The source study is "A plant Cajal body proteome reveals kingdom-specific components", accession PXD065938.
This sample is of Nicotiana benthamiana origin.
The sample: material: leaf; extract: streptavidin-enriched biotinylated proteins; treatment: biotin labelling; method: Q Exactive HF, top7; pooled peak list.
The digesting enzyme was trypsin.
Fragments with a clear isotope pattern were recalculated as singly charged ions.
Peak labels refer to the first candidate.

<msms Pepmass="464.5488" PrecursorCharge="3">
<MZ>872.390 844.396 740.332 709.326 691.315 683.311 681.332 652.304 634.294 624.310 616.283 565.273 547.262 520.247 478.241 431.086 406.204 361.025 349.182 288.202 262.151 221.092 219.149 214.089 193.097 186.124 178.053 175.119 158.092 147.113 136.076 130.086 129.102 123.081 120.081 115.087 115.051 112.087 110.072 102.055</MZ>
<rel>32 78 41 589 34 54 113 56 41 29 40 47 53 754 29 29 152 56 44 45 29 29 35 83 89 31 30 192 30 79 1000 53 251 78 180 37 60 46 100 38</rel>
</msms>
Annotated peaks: 136.076 (imm(Y)); 520.247 (y6); 709.326 (b7); 175.119 (y1); 120.081 (imm(F)); 406.204 (y4); 681.332 (a7); 193.097 (int. GY-CO); 844.396 (a8); 115.051 (int. GG); 652.304 (b6); 683.311 (y7); 547.262 (b5-H2O); 565.273 (b5); 112.087 (imm(R-NH3)); 349.182 (y3); 740.332 (y8); 634.294 (b6-H2O); 691.315 (b7-H2O); 872.390 (b8); 158.092 (y1-NH3); 478.241 (b4); 624.310 (a6); 262.151 (y2); 221.092 (int. GY)
Putative peptide: RFSSSSGYGGGSSR
Probability correct: 0.99
Mods: none
Monoisotopic mass: 1390.6226 Da
Mass error: +1.4 ppm
Intensity explained: 79%
Cleavages seen: 9 of 13
Protein match: Keratin, type I cytoskeletal 9 (KRT9, P35527)
Residues: 46-59
Peptide ends: one end was not made by the enzyme
Residues whose order the peaks leave open: R1-S4